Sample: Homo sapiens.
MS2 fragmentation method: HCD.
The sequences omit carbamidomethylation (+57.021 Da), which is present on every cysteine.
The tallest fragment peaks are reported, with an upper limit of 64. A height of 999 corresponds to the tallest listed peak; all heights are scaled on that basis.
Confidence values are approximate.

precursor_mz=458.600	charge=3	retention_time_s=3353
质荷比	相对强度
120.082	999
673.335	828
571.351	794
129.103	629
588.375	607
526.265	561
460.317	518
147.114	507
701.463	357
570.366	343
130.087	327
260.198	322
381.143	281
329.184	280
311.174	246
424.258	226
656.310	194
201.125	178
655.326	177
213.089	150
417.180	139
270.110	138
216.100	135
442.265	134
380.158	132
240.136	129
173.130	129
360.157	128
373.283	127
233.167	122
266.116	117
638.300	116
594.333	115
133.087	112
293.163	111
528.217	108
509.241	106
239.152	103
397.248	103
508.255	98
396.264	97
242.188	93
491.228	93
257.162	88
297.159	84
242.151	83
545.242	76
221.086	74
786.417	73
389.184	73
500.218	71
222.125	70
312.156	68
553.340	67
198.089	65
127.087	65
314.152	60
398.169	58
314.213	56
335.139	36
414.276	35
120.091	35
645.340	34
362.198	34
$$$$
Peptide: KQGPDFLQSLIK [99%]
PTMs: none
Chemical formula: C63H104N16O18
Cleavages seen: 8 of 11
Observed mass: 1372.778 Da
Order not shown by the fragments: K1-Q2, G3-D5
Peak labels: immonium F = 120.082, y1-H2O = 129.103, y1-NH3 = 130.087, y1 = 147.114, SL-CO internal = 173.130, QS-H2O internal = 198.089, SL internal = 201.125, PD internal = 213.089, QS internal = 216.100, b2-H2O = 239.152, b2-NH3 = 240.136, LQ internal = 242.151, y2-H2O = 242.188, b2 = 257.162, y2 = 260.198, GPD internal = 270.110, b3-NH3 = 297.159, LQS-H2O internal = 311.174, LQS internal = 329.184, PDF internal = 360.157, y3 = 373.283, QGPD internal = 398.169, GPDF internal = 417.180, LQSL internal = 442.265, y4 = 460.317, b5-H2O = 508.255, b5-NH3 = 509.241, b5 = 526.265, y5-H2O = 570.366, y5-NH3 = 571.351, y5 = 588.375, a6 = 645.340, b6-H2O = 655.326, b6-NH3 = 656.310, b6 = 673.335, y6 = 701.463, b7 = 786.417